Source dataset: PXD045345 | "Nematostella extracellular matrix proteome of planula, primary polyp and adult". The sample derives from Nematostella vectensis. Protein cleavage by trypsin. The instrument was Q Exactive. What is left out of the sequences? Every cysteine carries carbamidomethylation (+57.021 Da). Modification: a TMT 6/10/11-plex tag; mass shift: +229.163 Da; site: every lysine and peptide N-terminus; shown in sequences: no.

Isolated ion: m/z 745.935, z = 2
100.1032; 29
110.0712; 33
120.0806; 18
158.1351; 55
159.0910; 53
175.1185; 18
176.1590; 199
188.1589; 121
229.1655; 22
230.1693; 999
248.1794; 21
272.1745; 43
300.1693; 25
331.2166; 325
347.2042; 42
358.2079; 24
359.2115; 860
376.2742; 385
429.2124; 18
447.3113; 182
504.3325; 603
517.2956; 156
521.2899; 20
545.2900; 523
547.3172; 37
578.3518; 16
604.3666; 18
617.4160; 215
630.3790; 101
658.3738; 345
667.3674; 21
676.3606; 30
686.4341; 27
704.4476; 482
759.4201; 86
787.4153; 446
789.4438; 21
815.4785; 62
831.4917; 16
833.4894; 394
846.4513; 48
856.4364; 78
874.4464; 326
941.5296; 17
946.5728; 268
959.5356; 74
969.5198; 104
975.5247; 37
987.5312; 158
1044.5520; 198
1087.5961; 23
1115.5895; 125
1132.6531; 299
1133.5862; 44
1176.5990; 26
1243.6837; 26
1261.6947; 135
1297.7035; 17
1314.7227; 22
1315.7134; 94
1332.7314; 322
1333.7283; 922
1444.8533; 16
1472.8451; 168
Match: EWLESLGAK (0.99)
Mods: only the fixed ones
Chemical formula: C63[13C]8H113N13[15N]2O19
Monoisotopic mass: 1489.8546 Da
Backbone bonds with an ion: 8 of 8
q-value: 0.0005
Taxon: Nematostella vectensis
Observed mass: 1489.855 Da
Stretches of unproven order: none
Annotation: 230.17: intact tag, 359.21: b1, 504.33: y3, 545.29: b2, 704.45: y5, 787.42: b4, 833.49: y6, 376.27: y1, 658.37: b3, 874.45: b5, 331.22: a1, 1132.65: y8, 946.57: y7, 617.42: y4, 1044.55: b7, 447.31: y2, 987.53: b6, 517.30: a2, 1115.59: b8, 969.52: b6-H2O, 630.38: a3, 759.42: a4, 856.44: b5-H2O, 959.54: a6, 815.48: y6-H2O, 159.09: immonium W, 846.45: a5, 272.17: WL-CO internal, 686.43: y5-H2O, 300.17: WL internal, 1087.60: a8, 429.21: WLE internal